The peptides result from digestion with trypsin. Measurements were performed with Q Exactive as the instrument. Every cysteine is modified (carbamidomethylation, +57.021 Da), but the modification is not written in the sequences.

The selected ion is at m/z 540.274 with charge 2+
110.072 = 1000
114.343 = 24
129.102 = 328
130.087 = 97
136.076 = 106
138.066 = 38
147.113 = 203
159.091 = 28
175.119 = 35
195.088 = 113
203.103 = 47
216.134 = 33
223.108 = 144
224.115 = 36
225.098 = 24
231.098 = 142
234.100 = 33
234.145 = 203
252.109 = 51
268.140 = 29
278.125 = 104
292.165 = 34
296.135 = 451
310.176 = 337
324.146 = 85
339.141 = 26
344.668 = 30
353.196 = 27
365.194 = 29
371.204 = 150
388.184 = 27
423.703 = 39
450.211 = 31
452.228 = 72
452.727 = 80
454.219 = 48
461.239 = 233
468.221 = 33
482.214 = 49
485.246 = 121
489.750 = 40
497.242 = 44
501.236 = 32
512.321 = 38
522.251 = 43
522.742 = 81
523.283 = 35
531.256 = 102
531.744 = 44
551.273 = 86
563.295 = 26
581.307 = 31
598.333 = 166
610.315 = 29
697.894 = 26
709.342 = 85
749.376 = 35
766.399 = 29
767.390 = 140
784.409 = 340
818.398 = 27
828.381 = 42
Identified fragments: 147.113 y1 | 234.145 y2 | 371.204 y3 | 485.246 y4 | 598.333 y5 | 784.409 y6 | 461.239 y7²⁺ | 489.750 y8²⁺ | 296.135 b3 | 482.214 b4 | 709.342 b6 | 423.703 b7²⁺ | 129.102 y1-H2O | 130.087 y1-NH3 | 216.134 y2-H2O | 353.196 y3-H2O | 468.221 y4-NH3 | 581.307 y5-NH3 | 766.399 y6-H2O | 767.390 y6-NH3 | 452.228 y7-H2O²⁺ | 452.727 y7-NH3²⁺ | 278.125 b3-H2O | 268.140 a3 | 454.219 a4 | 195.088 internal GH | 224.115 internal NH-CO | 225.098 internal HS | 252.109 internal NH | 324.146 internal HW | 339.141 internal NHS | 365.194 internal LNH | 551.273 internal HWLN | 110.072 imm. H | 159.091 imm. W
ID: TGHWLNHSK - confident
Mods: none
Formula: C48H70N16O13
Calculated monoisotopic mass: 1078.5308 Da
Share of listed intensity explained: 74%
Bond coverage: 8 of 8
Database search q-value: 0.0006
Measured neutral mass: 1078.533 Da
Order not shown by the fragments: none